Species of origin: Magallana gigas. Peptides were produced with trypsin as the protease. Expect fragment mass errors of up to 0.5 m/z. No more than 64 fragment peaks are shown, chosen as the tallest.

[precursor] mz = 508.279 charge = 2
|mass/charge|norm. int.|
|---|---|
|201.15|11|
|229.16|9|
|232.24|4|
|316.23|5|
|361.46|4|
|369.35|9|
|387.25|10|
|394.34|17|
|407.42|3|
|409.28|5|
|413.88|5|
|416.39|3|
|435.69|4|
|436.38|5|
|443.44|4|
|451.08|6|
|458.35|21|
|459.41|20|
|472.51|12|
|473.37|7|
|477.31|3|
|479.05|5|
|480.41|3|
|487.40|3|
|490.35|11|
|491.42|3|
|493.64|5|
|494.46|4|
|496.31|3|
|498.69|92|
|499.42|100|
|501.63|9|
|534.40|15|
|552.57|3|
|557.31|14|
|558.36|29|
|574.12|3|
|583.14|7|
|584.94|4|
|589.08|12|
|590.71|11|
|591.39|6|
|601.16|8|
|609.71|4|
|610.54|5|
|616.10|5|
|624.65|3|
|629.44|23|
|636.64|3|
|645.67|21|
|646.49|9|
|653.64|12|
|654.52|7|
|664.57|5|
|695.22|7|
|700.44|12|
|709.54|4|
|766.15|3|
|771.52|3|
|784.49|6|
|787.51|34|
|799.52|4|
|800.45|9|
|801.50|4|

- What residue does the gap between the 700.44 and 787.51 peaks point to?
  Peak-to-peak difference 87.07; matches serine (S), residue mass 87.03.

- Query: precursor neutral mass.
  1014.543 Da, which is the difference m/z − 1.00728 multiplied by 2.

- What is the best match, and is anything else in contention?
  DLSAAVNLGR
Probability correct: 99%

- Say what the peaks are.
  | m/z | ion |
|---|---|
| 499.42 | p-H2O(2+) |
| 787.51 | y8 |
| 558.36 | y5 |
| 629.44 | y6 |
| 458.35 | b5 |
| 394.34 | y8(2+) |
| 557.31 | b6 |
| 700.44 | y7 |
| 201.15 | a2 |
| 387.25 | b4 |
| 369.35 | b4-H2O |
| 229.16 | b2 |
| 784.49 | b8 |
| 316.23 | b3 |
| 232.24 | y2 |

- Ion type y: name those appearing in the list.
  y2, y5, y6, y7 and y8.

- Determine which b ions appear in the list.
  b2, b3, b4, b5, b6 and b8.